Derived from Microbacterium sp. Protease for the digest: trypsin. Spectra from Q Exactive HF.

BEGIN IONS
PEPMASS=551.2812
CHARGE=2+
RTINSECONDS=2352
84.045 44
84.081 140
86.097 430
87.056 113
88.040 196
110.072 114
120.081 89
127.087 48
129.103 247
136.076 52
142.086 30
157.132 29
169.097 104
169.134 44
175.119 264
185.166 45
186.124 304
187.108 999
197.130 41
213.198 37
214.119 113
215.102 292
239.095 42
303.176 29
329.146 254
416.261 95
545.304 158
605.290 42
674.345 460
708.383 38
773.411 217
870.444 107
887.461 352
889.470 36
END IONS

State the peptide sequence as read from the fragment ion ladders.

Precursor record: m/z 551.2812 | charge 2+ | neutral mass 1100.548 Da.

From a start of water plus a proton (19.018), the y ions read from the C-terminal end:
y1 175.119: +156.101 = R
y2 303.176: +128.057 = Q
y3 416.261: +113.085 = L/I
y4 545.304: +129.043 = E
y5 674.345: +129.041 = E
y6 773.411: +99.066 = V
y7 887.461: +114.050 = N
What remains between the final y ion and the whole peptide (MH+)? 214.09 = a gap that could be D + V

b ions in order from the N-terminus, measured from a proton (1.007):
b2 215.102: +214.095 = a gap that could be D + V
b3 329.146: +114.044 = N

Partial sequence: <214.095>NVEELQR. Read L as L or I.

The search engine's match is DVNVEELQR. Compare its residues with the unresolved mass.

214.095 = DV (calculated 214.095)
Peptide mass: 1100.546 Da (calculated).

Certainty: 99%
Fragment assignments: y1 (175.119) | y2 (303.176) | y3 (416.261) | y4 (545.304) | y5 (674.345) | y6 (773.411) | y7 (887.461) | b2 (215.102) | b3 (329.146) | a1 (88.040) | a2 (187.108) | int. VN-CO (186.124) | int. VN (214.119) | E-H2O immonium (84.045) | L/I immonium (86.097) | N immonium (87.056)